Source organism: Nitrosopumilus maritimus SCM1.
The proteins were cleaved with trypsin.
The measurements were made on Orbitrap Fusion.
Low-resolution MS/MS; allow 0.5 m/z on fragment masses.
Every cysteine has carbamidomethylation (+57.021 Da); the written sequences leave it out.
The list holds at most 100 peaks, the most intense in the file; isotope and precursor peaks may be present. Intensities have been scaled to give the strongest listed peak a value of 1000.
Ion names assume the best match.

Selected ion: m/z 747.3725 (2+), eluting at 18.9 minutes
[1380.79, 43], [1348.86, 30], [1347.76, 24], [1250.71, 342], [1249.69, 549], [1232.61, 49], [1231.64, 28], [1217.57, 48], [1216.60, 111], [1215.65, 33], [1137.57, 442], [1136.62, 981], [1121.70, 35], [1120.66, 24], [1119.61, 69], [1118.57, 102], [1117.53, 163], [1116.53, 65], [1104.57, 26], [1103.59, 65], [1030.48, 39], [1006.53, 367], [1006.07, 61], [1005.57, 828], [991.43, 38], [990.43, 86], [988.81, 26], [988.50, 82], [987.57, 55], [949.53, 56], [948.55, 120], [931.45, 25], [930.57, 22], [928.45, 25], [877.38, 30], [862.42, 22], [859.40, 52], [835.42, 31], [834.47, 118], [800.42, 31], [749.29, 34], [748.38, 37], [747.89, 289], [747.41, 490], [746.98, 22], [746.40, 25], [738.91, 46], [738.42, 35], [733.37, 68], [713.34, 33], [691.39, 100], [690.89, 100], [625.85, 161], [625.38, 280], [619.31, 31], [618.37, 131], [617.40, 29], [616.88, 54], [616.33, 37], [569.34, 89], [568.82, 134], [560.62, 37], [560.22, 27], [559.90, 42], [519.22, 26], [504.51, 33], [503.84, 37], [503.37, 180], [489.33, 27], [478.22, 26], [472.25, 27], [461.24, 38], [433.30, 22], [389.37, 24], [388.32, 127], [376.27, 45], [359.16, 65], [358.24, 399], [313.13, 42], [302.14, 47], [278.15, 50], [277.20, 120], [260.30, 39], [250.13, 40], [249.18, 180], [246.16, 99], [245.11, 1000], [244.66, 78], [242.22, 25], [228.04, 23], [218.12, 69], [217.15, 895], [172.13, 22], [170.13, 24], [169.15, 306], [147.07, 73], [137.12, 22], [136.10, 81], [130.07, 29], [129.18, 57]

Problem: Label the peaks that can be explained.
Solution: 129.18 y1-H2O+; 147.07 y1+; 217.15 a2+; 242.22 y2-H2O+; 245.11 b2+; 260.30 y2+; 358.24 b3+; 359.16 b3+ iso1; 388.32 y3+; 389.37 y3+ iso1; 461.24 a4+; 489.33 b4+; 503.37 y4+; 568.82 y10++; 618.37 y5+; 619.31 y5+ iso1; 625.38 y11++; 690.89 y12++; 738.42 parent-H2O++; 834.47 y7+; 835.42 y7+ iso1; 859.40 b8-NH3+; 930.57 y8-H2O+; 931.45 y8-NH3+; 948.55 y8+; 949.53 y8+ iso1; 987.57 y9-H2O+; 988.50 y9-NH3+; 991.43 b9+; 1005.57 y9+; 1136.62 y10+; 1137.57 y10+ iso1; 1216.60 b11-H2O+; 1231.64 y11-H2O+; 1232.61 y11-NH3+; 1249.69 y11+; 1250.71 y11+ iso1; 1347.76 b12+; 1380.79 y12+

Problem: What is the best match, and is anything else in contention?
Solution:
1) IMIMGNTDDDKLK | 0.99

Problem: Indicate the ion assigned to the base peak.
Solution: The peak at m/z 245.11 is assigned to b2+, which represents the first 2 residues (IM), charge 1+.

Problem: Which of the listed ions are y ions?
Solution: y1, y2, y3, y4, y5, y7, y8, y9, y10, y11 and y12.

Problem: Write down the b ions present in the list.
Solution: b2, b3, b4, b9 and b12.

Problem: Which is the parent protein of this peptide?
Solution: Large ribosomal subunit protein uL3 (rpl3, A9A5J4), residues 264 to 276.